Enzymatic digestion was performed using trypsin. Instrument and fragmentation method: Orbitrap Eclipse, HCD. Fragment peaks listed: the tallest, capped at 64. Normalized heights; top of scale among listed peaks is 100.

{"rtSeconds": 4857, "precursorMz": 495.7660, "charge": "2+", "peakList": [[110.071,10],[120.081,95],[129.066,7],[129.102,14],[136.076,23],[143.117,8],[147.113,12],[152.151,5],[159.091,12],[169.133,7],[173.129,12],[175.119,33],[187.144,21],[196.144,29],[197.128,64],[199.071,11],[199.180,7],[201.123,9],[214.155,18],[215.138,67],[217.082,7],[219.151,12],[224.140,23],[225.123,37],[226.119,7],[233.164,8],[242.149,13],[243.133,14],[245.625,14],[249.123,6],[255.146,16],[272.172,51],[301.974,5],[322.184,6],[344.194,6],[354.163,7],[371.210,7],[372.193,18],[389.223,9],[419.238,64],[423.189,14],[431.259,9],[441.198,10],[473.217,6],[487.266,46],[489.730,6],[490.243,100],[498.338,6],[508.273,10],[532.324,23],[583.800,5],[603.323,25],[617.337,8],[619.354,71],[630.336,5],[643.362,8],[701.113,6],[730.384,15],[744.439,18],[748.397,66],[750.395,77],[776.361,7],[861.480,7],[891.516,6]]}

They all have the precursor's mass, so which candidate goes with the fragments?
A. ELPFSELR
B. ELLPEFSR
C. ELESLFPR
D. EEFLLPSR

C fits best.

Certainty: almost certain, 99%
Peak labels:
| m/z | ion |
|---|---|
| 175.12 | y1 |
| 272.17 | y2 |
| 419.24 | y3 |
| 532.32 | y4 |
| 619.35 | y5 |
| 748.40 | y6 |
| 861.48 | y7 |
| 243.13 | b2 |
| 255.15 | y2-NH3 |
| 730.38 | y6-H2O |
| 225.12 | b2-H2O |
| 354.16 | b3-H2O |
| 441.20 | b4-H2O |
| 215.14 | a2 |
| 173.13 | internal SL-CO |
| 199.07 | internal ES-H2O |
| 201.12 | internal SL |
| 217.08 | internal ES |
| 120.08 | F immonium |